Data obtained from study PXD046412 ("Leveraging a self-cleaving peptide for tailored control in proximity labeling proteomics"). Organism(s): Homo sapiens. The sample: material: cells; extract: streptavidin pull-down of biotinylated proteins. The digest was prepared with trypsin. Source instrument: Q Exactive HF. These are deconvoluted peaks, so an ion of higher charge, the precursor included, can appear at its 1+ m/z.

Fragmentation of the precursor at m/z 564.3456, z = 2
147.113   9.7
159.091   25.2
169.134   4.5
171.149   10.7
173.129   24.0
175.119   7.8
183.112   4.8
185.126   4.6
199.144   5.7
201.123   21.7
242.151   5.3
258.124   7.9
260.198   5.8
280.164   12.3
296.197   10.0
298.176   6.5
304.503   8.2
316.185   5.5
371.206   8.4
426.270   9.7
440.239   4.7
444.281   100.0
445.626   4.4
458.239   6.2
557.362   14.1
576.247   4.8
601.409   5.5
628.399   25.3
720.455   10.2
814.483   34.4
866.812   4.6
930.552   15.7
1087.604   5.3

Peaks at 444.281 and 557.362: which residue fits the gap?
For a gap of 113.081, the match is leucine or isoleucine (L/I), with residue mass 113.084.

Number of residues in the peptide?
Number of residues: 10.

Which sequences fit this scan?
{"LSIWAIPSLK": 0.99}

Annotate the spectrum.
444.281: y4
814.483: y7
628.399: y6
159.091: imm. W
173.129: a2
201.123: b2
557.362: y5
280.164: internal IPS-H2O
296.197: b3-H2O
147.113: y1
426.270: y4-H2O
371.206: internal IWA
258.124: internal WA
298.176: internal IPS
458.239: internal SIWA
260.198: y2
183.112: b2-H2O

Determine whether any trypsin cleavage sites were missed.
No.

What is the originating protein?
NBAS subunit of NRZ tethering complex (NBAS, A2RRP1), residues 342 to 351.